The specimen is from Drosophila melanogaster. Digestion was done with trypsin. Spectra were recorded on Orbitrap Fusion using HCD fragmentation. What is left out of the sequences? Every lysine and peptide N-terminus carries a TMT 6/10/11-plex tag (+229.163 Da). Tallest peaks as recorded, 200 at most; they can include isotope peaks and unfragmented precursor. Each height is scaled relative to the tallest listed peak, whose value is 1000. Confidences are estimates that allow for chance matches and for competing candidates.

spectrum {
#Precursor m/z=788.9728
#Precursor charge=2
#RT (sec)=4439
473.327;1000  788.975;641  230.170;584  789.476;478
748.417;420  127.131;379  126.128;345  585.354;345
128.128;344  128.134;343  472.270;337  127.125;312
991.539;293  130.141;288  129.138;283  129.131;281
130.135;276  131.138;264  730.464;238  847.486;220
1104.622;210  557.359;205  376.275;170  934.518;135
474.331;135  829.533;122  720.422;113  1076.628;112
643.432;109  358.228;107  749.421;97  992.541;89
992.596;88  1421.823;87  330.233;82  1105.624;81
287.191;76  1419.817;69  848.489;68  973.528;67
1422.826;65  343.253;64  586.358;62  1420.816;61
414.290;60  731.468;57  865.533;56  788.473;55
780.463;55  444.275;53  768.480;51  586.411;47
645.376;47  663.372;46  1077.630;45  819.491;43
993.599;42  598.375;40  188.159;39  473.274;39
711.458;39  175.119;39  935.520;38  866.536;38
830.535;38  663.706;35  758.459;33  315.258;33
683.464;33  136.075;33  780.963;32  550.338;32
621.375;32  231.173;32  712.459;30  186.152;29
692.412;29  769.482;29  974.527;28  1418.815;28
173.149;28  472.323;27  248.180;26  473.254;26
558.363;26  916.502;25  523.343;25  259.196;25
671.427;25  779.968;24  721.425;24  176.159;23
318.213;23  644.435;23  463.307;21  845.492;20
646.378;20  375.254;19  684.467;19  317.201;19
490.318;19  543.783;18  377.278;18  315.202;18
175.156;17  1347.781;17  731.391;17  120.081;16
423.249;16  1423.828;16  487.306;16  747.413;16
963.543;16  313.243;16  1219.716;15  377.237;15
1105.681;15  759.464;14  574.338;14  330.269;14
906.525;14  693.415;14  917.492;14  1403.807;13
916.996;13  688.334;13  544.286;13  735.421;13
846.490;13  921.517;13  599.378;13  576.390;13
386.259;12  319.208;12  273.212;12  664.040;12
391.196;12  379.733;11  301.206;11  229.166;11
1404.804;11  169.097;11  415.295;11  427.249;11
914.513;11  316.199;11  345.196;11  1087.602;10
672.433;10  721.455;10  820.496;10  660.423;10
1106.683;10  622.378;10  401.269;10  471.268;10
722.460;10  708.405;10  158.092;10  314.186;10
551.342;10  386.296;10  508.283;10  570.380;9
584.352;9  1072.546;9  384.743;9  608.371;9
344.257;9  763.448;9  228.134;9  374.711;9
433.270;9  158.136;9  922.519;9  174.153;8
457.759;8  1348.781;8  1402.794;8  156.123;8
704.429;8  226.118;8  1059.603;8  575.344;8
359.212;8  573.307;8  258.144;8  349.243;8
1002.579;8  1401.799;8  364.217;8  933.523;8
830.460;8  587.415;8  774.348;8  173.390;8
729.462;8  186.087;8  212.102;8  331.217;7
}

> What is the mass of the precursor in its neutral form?
That works out to 1575.931 Da: (m/z − 1.00728) × 2.

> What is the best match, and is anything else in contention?
GANLYVSGLPK
Match confidence: 99%

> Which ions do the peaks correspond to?
y2 473.327, parent^2+ 788.975, whole tag 230.170, parent^2+ M+1 789.476, b5 748.417, reporter 127.131, reporter 126.128, b4 585.354, reporter 128.128, reporter 128.134, b3 472.270, reporter 127.125, b8 991.539, reporter 130.141, reporter 129.138, reporter 129.131, reporter 130.135, reporter 131.138, y5 730.464, b6 847.486, b9 1104.622, a4 557.359, y1 376.275, b7 934.518, y2 M+1 474.331, y6 829.533, a5 720.422, a9 1076.628, y4 643.432, b2 358.228, b5 M+1 749.421, b8 M+1 992.541, y7 992.596, a2 330.233, b9 M+1 1105.624, b1 287.191, b6 M+1 848.489, b8-18 973.528, b4 M+1 586.358, y5 M+1 731.468, parent-17^2+ 780.463, a3 444.275, y3 586.411, a9 M+1 1077.630, a6 819.491, y7 M+1 993.599, b3 M+1 473.274, b7 M+1 935.520, y6 M+1 830.535, immonium Y 136.075, parent-17^2+ M+1 780.963, whole tag M+1 231.173, b8-18 M+1 974.527, a4 M+1 558.363, b7-18 916.502, a1 259.196, parent-18^2+ 779.968, a5 M+1 721.425, y4 M+1 644.435, y1 M+1 377.278, b5-17 731.391, a8 963.543, y9 1219.716, y8 1105.681, a7 906.525, int(NLY) 391.196, b9-17 1087.602, a6 M+1 820.496, y8 M+1 1106.683, int(AN-28) 158.092, int(NL) 228.134, int(SGL) 258.144, b6-17 830.460, y3 M+1 587.415, int(AN) 186.087

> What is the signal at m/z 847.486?
m/z 847.486 is identified as b6, representing the first 6 residues (GANLYV), charge 1+.